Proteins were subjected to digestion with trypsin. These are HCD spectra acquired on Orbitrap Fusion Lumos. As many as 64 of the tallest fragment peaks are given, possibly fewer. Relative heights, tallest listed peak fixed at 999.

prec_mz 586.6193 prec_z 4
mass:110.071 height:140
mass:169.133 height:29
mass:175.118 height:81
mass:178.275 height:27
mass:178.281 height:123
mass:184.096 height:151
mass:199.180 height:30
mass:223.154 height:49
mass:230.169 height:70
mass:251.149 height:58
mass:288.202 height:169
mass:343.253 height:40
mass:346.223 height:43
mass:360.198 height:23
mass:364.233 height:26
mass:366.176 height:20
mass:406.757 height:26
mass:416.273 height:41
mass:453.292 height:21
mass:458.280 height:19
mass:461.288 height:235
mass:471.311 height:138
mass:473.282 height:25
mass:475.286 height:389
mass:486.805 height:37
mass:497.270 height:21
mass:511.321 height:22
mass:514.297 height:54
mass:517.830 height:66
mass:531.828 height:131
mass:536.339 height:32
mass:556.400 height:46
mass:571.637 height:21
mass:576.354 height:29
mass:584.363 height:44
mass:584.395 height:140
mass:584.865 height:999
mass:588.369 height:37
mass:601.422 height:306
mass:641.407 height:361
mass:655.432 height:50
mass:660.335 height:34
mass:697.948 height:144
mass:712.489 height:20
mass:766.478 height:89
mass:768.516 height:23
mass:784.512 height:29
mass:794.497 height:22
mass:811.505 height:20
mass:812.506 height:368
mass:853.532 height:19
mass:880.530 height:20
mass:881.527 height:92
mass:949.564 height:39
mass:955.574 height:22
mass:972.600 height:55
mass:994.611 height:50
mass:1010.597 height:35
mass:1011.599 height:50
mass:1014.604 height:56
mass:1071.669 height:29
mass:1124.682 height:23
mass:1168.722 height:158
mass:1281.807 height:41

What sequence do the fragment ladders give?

Precursor m/z 586.6193, charge 4+, neutral mass 2342.448 Da.

y ladder as read from the C-terminus, with water plus a proton (19.018) as the base:
y1 175.118: +156.100 = R
y2 288.202: +113.084 = L/I
y4 514.297: +226.095 = a gap that could be E + P
y6 972.600: +458.303 = a gap that could be K(+229.16) + T
y7 1071.669: +99.069 = V
y8 1168.722: +97.053 = P
y9 1281.807: +113.085 = L/I
Interval from the last y ion to the full peptide (MH+): 1061.65 = a stretch that the mass alone does not identify

b series (read from the N-terminus; start 1.007, a proton):
b1 343.253: +342.246 = L/I with the terminal +229.16
b2 471.311: +128.058 = Q
b3 584.395: +113.084 = L/I
b? 812.506: +228.111 = a gap that could be D + L/I, or E + V, or M + P
b? 949.564: +137.058 = H

Joining the ladders at b 949.564 and y 1281.807: 113.09 = L/I

Result: [TMT6plex]-LQL(228.111 Da)HLLPV(458.303 Da)(226.095 Da)LR, incomplete where a mass is shown. Mass does not tell L from I, so L stands for either.

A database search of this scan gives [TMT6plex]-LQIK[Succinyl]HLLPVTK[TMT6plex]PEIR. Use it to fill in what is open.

228.111: K[Succinyl], 228.111 by calculation
458.303: TK[TMT6plex], 458.306 by calculation
226.095: PE, 226.095 by calculation
Peptide mass: 2342.446 Da (calculated).

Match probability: 90%
Interpreted peaks: 110.07 = imm H, 175.12 = y1+, 223.15 = internal HL-CO, 230.17 = intact tag, 251.15 = internal HL, 288.20 = y2+, 343.25 = b1+, 364.23 = internal HLL, 366.18 = internal K[Succinyl]H, 406.76 = b4++, 461.29 = internal HLLP, 471.31 = b2+, 475.29 = b5++, 486.81 = y6++, 497.27 = y4-NH3+, 511.32 = y11+++, 514.30 = y4+, 531.83 = b6++, 536.34 = y7++, 556.40 = a3+, 576.35 = y8-NH3++, 584.36 = internal K[TMT6plex]PE, 584.40 = b3+, 584.87 = y8++, 588.37 = b7++, 641.41 = y9++, 655.43 = internal PVTK[TMT6plex], 697.95 = y10++, 766.48 = y11++, 784.51 = a4+, 794.50 = b4-H2O+, 812.51 = b4+, 880.53 = y12++, 881.53 = internal PVTK[TMT6plex]PE, 949.56 = b5+, 955.57 = y6-NH3+, 972.60 = y6+, 1071.67 = y7+, 1168.72 = y8+, 1281.81 = y9+